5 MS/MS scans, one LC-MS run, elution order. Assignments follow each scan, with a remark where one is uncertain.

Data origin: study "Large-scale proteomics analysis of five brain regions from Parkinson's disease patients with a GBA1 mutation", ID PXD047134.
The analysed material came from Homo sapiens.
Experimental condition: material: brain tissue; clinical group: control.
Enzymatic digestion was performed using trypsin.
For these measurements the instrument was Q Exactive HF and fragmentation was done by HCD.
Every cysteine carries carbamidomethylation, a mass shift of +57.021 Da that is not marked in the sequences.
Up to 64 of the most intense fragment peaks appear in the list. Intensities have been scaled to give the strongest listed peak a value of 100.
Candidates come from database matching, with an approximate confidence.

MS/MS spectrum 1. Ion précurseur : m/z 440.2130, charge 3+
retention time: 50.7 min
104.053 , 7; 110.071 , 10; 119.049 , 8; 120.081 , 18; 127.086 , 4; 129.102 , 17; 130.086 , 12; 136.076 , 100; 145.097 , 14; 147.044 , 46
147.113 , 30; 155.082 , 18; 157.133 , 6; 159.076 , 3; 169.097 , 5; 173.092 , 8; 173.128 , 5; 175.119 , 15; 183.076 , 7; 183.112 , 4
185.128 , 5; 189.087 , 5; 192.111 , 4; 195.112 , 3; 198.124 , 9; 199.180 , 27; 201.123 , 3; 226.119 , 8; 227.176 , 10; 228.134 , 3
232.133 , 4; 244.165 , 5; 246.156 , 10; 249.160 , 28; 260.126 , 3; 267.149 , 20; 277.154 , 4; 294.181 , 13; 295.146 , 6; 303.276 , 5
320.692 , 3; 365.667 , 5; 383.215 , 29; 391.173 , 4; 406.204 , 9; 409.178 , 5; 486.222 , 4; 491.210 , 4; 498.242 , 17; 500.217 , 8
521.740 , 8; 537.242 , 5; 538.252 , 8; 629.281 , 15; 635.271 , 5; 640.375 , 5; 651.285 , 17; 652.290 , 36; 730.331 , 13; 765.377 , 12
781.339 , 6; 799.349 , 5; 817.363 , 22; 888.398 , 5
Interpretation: YLAT[-18.0106]ASTMDHAR
Estimated probability: 90%
Modified residues: dehydration on T4
Formula: C56H87N17O18S
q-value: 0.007
Protein: Myelin basic protein (MBP, P02686)
Position in protein: 148-159
Ions assigned: 175.119 is y1 | 246.156 is y2 | 383.215 is y3 | 192.111 is y3++ | 498.242 is y4 | 629.281 is y5 | 730.331 is y6 | 365.667 is y6++ | 817.363 is y7 | 888.398 is y8 | 486.222 is y9++ | 521.740 is y10++ | 277.154 is b2 | 537.242 is b10++ | 799.349 is y7-H2O | 249.160 is a2 | 127.086 is internal AT[-18.0106]-CO | 155.082 is internal AT[-18.0106] | 157.133 is internal LA-CO | 159.076 is internal AS | 185.128 is internal LA | 189.087 is internal ST | 226.119 is internal AT[-18.0106]A | 260.126 is internal AST | 104.053 is immonium M | 110.071 is immonium H | 136.076 is immonium Y

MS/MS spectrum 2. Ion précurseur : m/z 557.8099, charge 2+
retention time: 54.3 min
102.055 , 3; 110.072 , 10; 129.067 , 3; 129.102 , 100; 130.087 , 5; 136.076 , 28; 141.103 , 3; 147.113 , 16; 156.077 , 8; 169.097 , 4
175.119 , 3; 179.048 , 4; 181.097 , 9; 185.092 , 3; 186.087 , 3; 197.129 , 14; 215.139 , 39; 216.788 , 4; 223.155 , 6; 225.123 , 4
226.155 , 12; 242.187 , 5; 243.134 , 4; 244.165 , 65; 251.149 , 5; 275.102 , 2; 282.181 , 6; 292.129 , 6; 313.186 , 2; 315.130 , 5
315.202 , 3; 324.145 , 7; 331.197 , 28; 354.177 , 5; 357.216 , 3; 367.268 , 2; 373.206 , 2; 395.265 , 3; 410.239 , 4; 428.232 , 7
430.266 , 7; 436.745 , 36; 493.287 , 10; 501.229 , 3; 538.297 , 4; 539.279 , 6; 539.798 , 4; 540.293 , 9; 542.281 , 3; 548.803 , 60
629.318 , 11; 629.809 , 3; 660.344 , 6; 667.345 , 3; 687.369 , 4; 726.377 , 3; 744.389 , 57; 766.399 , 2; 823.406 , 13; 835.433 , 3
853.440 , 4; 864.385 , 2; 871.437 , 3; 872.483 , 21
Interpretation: ELKGQEVSPK
Estimated probability: 99%
Modified residues: none
Formula: C48H83N13O17
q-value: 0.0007
Protein: Ubiquitin carboxyl-terminal hydrolase isozyme L1 (UCHL1, P09936)
Position in protein: 69-78
Ions assigned: 147.113 is y1 | 244.165 is y2 | 331.197 is y3 | 430.266 is y4 | 687.369 is y6 | 744.389 is y7 | 872.483 is y8 | 436.745 is y8++ | 493.287 is y9++ | 243.134 is b2 | 129.102 is y1-H2O | 130.087 is y1-NH3 | 226.155 is y2-H2O | 313.186 is y3-H2O | 542.281 is y5-NH3 | 726.377 is y7-H2O | 428.232 is y8-NH3++ | 225.123 is b2-H2O | 410.239 is b4-H2O | 538.297 is b5-H2O | 539.279 is b5-NH3 | 667.345 is b6-H2O | 853.440 is b8-H2O | 102.055 is a1 | 215.139 is a2 | 548.803 is precursor-H2O++ | 185.092 is internal SP | 186.087 is internal GQ | 242.187 is internal LK | 315.130 is internal GQE

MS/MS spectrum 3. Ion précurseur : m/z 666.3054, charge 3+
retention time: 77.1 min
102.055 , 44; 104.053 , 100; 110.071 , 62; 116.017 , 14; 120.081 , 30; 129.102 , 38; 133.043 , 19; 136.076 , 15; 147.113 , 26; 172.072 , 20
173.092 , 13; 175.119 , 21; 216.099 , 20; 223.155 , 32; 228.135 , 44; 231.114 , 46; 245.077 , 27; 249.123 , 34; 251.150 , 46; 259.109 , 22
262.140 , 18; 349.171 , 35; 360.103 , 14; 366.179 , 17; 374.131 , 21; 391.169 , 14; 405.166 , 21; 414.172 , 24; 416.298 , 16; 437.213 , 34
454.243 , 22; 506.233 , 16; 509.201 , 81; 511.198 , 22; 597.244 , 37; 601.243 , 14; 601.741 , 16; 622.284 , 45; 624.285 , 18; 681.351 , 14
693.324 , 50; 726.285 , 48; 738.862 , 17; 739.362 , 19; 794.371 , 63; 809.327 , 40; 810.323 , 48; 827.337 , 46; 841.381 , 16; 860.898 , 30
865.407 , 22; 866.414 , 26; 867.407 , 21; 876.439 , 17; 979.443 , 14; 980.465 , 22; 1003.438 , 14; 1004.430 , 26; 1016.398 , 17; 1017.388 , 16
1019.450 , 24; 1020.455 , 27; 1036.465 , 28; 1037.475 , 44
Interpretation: EFDEDLEDKTEN[+0.9840]DKIR
Estimated probability: 75%
Alternative assignments: anything else - 25%
Ions assigned: 175.119 is y1 | 416.298 is y3 | 876.439 is y7 | 681.351 is y11++ | 738.862 is y12++ | 860.898 is y14++ | 794.371 is y13-H2O++ | 259.109 is b2-H2O | 374.131 is b3-H2O | 102.055 is a1 | 249.123 is a2 | 120.081 is immonium F | 739.362 is y12++ isotope

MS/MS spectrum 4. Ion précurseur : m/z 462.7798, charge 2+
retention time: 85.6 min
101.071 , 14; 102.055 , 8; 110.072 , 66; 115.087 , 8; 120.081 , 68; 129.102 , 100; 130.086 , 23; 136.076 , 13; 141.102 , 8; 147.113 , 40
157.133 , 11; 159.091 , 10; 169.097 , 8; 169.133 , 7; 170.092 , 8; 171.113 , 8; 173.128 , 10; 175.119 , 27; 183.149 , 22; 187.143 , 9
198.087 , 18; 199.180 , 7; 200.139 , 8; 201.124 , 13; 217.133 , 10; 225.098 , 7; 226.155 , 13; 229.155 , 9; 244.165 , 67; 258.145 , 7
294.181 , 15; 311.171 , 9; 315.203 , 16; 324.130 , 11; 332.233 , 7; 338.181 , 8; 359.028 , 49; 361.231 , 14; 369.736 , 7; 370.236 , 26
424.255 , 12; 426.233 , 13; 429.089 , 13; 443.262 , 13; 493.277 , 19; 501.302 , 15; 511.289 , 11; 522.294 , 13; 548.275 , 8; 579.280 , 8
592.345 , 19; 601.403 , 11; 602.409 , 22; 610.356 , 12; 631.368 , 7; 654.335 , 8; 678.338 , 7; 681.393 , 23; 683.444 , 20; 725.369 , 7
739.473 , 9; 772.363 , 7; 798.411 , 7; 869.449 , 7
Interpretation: QS[-18.0106]LLSVAPK
Estimated probability: 75%
Alternative assignments: QSLLS[-18.0106]VAPK - 5%; anything else - 20%
Too few site-determining ions to place the modification firmly.
Ions assigned for the leading candidate: 147.113 is y1 | 244.165 is y2 | 315.203 is y3 | 501.302 is y5 | 198.087 is b2 | 311.171 is b3 | 424.255 is b4 | 511.289 is b5 | 610.356 is b6 | 681.393 is b7 | 129.102 is y1-H2O | 130.086 is y1-NH3 | 226.155 is y2-H2O | 493.277 is b5-H2O | 592.345 is b6-H2O | 101.071 is a1 | 170.092 is a2 | 258.145 is internal SVA

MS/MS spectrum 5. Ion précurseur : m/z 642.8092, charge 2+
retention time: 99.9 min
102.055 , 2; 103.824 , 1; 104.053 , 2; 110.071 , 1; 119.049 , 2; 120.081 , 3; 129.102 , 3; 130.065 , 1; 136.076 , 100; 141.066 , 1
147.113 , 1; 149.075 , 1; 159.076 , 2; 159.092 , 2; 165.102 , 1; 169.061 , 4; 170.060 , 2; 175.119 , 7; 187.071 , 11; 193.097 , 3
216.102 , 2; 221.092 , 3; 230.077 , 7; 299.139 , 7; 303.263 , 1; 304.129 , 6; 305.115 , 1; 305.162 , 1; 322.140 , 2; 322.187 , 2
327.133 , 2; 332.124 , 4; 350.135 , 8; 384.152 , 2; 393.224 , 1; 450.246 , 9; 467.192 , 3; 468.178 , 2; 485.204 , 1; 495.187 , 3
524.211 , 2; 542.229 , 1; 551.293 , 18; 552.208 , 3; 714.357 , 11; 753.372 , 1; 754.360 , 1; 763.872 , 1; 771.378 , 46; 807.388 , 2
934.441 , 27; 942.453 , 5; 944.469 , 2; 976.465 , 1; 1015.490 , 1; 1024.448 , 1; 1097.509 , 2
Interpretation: no reliable match